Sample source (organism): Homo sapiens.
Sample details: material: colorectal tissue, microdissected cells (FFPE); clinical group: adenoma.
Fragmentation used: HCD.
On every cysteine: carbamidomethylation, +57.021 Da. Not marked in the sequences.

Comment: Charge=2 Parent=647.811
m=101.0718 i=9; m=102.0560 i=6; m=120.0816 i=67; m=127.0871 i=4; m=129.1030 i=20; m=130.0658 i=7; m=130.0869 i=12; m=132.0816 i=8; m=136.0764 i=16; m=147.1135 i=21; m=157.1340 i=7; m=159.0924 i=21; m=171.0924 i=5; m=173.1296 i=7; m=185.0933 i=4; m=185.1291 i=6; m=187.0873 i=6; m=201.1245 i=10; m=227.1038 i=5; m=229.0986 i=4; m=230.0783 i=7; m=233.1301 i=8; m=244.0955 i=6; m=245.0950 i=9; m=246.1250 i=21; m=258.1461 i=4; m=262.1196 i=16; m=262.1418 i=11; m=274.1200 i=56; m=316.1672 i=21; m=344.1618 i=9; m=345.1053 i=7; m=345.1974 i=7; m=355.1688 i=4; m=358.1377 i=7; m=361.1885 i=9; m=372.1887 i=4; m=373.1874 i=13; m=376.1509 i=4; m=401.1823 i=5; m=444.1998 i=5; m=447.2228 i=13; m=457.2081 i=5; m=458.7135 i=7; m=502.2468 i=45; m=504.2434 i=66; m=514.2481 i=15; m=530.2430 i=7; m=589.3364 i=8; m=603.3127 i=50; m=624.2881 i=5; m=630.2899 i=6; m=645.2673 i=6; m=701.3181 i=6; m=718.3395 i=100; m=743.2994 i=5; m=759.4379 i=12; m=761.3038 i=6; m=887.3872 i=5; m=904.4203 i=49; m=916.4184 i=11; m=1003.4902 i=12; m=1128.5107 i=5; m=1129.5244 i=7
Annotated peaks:
y1: 147.1135
y2: 262.1418
y4: 447.2228
y5: 504.2434
y6: 603.3127
y7: 718.3395
y8: 904.4203
y9: 1003.4902
y9 2+: 502.2468
y1-H2O: 129.1030
y1-NH3: 130.0869
y3-H2O: 372.1887
y7-NH3: 701.3181
y8-NH3 2+: 444.1998
b2-H2O: 274.1200
b3-H2O: 373.1874
int(TV-CO): 173.1296
int(TV): 201.1245
int(QD): 244.0955
int(GGQD): 358.1377
int(VWD): 401.1823
Imm-Q: 101.0718
Imm-F: 120.0816
Imm-W: 159.0924
Top candidate: [Carbamyl]-FTVWDVGGQDK
Probability correct: 99%
Modified residues: carbamylation on the N-terminus; Theoretical neutral mass: 1293.5990 Da; Explained intensity: 66%